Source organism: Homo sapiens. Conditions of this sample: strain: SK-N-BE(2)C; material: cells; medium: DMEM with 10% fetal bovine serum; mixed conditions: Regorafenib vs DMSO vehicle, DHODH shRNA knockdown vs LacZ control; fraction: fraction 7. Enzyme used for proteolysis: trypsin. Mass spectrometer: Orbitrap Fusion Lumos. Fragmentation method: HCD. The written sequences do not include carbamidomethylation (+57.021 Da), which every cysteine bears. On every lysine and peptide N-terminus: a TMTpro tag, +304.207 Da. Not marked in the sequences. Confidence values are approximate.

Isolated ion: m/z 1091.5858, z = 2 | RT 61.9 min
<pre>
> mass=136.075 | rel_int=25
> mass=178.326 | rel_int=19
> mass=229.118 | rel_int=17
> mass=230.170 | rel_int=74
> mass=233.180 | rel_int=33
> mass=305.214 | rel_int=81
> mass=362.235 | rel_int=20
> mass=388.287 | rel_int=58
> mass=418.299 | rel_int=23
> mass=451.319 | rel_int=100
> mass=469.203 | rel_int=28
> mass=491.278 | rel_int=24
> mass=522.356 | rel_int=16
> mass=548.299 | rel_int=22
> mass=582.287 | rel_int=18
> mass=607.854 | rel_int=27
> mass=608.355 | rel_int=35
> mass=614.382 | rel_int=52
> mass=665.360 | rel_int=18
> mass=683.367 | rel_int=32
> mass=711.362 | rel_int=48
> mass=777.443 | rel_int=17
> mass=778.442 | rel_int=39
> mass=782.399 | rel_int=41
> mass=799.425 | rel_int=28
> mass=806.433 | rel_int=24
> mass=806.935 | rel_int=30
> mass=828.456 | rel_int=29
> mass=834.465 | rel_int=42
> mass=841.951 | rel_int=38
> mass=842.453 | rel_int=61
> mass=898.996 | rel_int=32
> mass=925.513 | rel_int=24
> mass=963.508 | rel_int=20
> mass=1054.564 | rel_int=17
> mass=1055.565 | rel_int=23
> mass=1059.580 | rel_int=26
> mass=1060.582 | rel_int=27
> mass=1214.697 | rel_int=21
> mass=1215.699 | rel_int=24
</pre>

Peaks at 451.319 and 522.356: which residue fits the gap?
The distance between the peaks is 71.037, which fits the residue mass of alanine (A), 71.037.

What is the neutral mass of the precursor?
It is 2181.157 Da, since (m/z − 1.00728) × 2 gives that value.

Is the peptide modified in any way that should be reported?
No, there is none to report.

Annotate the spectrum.
imm(Y) at 136.075, whole tag at 305.214, b1 at 418.299, y1 at 451.319, y2 at 522.356, b3 at 665.360, b4 at 778.442, b5 at 925.513

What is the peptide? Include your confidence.
LCSLFYTNEEVAK (firm, 99%)

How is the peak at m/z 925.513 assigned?
m/z 925.513, ion b5, the first 5 residues (LCSLF), charge 1+.

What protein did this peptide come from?
Matrin-3 (MATR3, P43243), residues 805 to 817.

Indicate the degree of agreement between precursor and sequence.
Error -3.0 ppm vs. calculated m/z 1091.5891.

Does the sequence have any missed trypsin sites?
No site was missed.